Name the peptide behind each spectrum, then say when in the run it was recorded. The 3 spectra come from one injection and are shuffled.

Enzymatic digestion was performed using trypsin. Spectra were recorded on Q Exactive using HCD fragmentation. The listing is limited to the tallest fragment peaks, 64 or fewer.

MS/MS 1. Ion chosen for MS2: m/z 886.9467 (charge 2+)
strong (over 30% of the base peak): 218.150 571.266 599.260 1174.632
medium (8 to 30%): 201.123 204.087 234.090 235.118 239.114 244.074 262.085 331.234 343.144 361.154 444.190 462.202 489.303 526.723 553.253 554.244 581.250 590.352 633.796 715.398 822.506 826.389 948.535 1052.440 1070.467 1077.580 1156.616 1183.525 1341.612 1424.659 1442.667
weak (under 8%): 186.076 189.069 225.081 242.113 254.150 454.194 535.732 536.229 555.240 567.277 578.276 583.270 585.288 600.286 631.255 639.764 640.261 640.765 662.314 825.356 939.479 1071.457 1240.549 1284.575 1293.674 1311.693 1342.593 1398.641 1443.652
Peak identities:
ion	m/z
y2	218.15
y3	331.23
y5	489.30
y6	590.35
y10	948.54
y11	1077.58
y12	1174.63
y13	1311.69
b2	262.09
b3	361.15
b4	462.20
b5	599.26
b7	825.36
b10	1070.47
b10++	535.73
b13	1341.61
b14	1442.67
y2-NH3	201.12
y12-H2O	1156.62
y13-H2O	1293.67
b2-H2O	244.07
b3-H2O	343.14
b4-H2O	444.19
b5-H2O	581.25
b10-H2O	1052.44
b10-H2O++	526.72
b11-H2O++	583.27
b12-H2O++	633.80
b14-H2O	1424.66
a2	234.09
a5	571.27
int HP	235.12
int TH	239.11
int PESGTL	585.29
b10++ M+1	536.23
Best match: C[Carbamidomethyl]TVTHPESGTLTGTIAK
Posterior probability: 99%
Elution time: 28.0 minutes

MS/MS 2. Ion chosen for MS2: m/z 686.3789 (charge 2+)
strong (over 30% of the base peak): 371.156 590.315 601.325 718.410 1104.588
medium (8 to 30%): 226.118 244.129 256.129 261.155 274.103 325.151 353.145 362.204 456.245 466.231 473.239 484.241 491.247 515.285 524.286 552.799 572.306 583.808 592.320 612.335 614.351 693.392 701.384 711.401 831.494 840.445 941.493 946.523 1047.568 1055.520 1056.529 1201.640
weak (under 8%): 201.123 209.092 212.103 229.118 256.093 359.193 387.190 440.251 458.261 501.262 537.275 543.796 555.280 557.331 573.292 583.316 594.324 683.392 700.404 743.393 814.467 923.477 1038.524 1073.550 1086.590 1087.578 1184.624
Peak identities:
ion	m/z
y2	261.16
y3	362.20
y4	491.25
y5	590.32
y6	718.41
y7	831.49
y8	946.52
y9	1047.57
y9++	524.29
y10	1104.59
y10++	552.80
y11	1201.64
y11++	601.33
y2-NH3	244.13
y4-H2O	473.24
y5-H2O	572.31
y5-NH3	573.29
y6-H2O	700.40
y6-NH3	701.38
y7-NH3	814.47
y9-H2O++	515.29
y10-H2O++	543.80
y11-NH3	1184.62
y11-H2O++	592.32
int DI-CO	201.12
int DI	229.12
int GTD-H2O	256.09
int PGT	256.13
int GTD	274.10
int PGTD	371.16
int GTDI	387.19
int TDIK	458.26
int PGTDI	484.24
int PGTDIK	612.34
Best match: GIPGTDIKVETNK
Posterior probability: 99%
Elution time: 30.8 minutes

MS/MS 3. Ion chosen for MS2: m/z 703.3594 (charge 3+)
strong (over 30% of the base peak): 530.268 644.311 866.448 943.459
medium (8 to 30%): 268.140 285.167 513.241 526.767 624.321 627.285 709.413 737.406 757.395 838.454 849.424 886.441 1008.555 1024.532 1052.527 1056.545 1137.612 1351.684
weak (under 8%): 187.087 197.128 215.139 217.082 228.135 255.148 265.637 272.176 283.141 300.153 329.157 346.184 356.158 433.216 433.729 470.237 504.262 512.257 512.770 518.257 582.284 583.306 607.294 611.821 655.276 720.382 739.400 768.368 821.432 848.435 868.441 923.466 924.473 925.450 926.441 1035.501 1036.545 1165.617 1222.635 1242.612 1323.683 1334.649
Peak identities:
ion	m/z
y3	346.18
y4	433.22
y5	530.27
y5++	265.64
y6	644.31
y7	757.40
y8	886.44
y9	943.46
y10	1056.55
y11	1242.61
b2	285.17
b6	624.32
b7	737.41
b8	866.45
b8++	433.73
b9	1052.53
b9++	526.77
b10	1165.62
b10++	583.31
b11	1222.64
b11++	611.82
b12	1351.68
y3-NH3	329.16
y5-H2O	512.26
y5-NH3	513.24
y6-NH3	627.29
y9-H2O	925.45
y9-NH3	926.44
b2-NH3	268.14
b6-NH3	607.29
b7-NH3	720.38
b8-H2O	848.44
b8-NH3	849.42
b9-NH3	1035.50
b9-NH3++	518.26
b12-NH3	1334.65
a7	709.41
a8	838.45
a9	1024.53
a10	1137.61
a12	1323.68
int IN	228.14
int PGQ	283.14
int GLE	300.15
int PSNG	356.16
Best match: QRPGQGLEWIGEINPSNGR
Posterior probability: 99%
Elution time: 54.9 minutes